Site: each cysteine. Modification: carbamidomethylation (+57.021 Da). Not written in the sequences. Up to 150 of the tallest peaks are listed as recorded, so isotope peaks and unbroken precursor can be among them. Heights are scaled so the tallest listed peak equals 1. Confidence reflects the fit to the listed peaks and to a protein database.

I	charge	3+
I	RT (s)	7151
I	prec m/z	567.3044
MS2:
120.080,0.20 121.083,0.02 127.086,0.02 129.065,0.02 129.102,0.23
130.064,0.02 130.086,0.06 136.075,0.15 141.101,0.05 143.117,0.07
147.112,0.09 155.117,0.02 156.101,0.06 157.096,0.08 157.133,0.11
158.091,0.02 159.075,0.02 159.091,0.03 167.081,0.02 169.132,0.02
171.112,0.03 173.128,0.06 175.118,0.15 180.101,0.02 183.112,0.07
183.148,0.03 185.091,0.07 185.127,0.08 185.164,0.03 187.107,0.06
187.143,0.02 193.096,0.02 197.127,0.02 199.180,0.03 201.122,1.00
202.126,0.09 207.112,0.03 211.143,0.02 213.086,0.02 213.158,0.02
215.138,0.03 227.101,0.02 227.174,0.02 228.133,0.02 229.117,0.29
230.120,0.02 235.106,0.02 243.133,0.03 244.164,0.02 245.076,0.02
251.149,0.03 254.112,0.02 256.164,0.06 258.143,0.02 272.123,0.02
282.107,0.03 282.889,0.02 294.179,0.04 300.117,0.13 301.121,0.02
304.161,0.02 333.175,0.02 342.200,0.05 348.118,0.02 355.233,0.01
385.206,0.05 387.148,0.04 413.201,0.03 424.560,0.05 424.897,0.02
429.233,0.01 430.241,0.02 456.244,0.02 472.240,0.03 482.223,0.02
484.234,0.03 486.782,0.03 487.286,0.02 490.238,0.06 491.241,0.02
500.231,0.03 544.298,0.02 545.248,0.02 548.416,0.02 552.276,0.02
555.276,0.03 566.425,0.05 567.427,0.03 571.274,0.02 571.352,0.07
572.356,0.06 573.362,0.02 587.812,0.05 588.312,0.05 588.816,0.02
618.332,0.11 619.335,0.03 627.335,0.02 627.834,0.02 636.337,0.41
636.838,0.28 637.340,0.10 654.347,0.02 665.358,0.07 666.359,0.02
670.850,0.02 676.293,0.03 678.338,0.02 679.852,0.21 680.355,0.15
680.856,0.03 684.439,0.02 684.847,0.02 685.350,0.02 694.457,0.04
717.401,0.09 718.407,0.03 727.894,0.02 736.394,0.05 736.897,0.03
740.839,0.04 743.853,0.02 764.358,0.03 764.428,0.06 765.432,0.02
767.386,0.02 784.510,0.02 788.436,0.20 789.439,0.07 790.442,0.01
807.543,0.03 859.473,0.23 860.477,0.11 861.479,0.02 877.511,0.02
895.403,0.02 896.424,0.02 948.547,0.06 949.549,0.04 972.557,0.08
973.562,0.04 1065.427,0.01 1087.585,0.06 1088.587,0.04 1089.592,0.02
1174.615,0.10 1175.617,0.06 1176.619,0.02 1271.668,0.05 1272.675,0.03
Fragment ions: AV-CO internal = 143.117; SP-CO internal = 157.096; LA-CO internal = 157.133; y1-NH3 = 158.091; imm. W = 159.091; SP-H2O internal = 167.081; AV internal = 171.112; y1 = 175.118; SP internal = 185.091; LA internal = 185.127; IL-CO internal = 199.180; a2 = 201.122; a2 iso1 = 202.126; IL internal = 227.174; b2 = 229.117; b2 iso1 = 230.120; SPS-H2O internal = 254.112; LAA internal = 256.164; SPS internal = 272.123; PSD-H2O internal = 282.107; PSD internal = 300.117; PSD internal iso1 = 301.121; y2 = 304.161; b3 = 342.200; LAAV internal = 355.233; LSPS internal = 385.206; SPSD internal = 387.148; PSDL internal = 413.201; b4 = 429.233; y7^2 = 430.241; PSDLA internal = 484.234; y8^2 = 486.782; y8^2 iso1 = 487.286; y3 = 490.238; y3 iso1 = 491.241; y9^2 = 544.298; PSDLAA internal = 555.276; y10^2 = 587.812; y10^2 iso1 = 588.312; y10^2 iso2 = 588.816; y4 = 618.332; y4 iso1 = 619.335; y11-H2O^2 = 627.335; y11-H2O^2 iso1 = 627.834; y11^2 = 636.337; y11^2 iso1 = 636.838; y11^2 iso2 = 637.340; y12-H2O^2 = 670.850; y12^2 = 679.852; y12^2 iso1 = 680.355; y12^2 iso2 = 680.856; y5 = 717.401; y5 iso1 = 718.407; y13^2 = 736.394; y13^2 iso1 = 736.897; y6 = 788.436; y6 iso1 = 789.439; y6 iso2 = 790.442; y7 = 859.473; y7 iso1 = 860.477; y7 iso2 = 861.479; y8 = 972.557; y8 iso1 = 973.562; y9 = 1087.585; y9 iso1 = 1088.587; y9 iso2 = 1089.592; y10 = 1174.615; y10 iso1 = 1175.617; y10 iso2 = 1176.619; y11 = 1271.668; y11 iso1 = 1272.675
Best hit: DILSPSDLAAVKWER - firm, 99%
Modifications: none; Precursor mass error: -1.6 ppm; Explained intensity: 67%; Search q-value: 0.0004; Protein's organism: Sparus aurata; Precursor neutral mass: 1698.891 Da

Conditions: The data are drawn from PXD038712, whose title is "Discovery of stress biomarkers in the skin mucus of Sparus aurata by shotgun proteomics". Material from Sparus aurata was analysed. Sample details: material: skin mucus; treatment: hypoxia. Proteolysis was carried out with trypsin. Instrument: Q Exactive.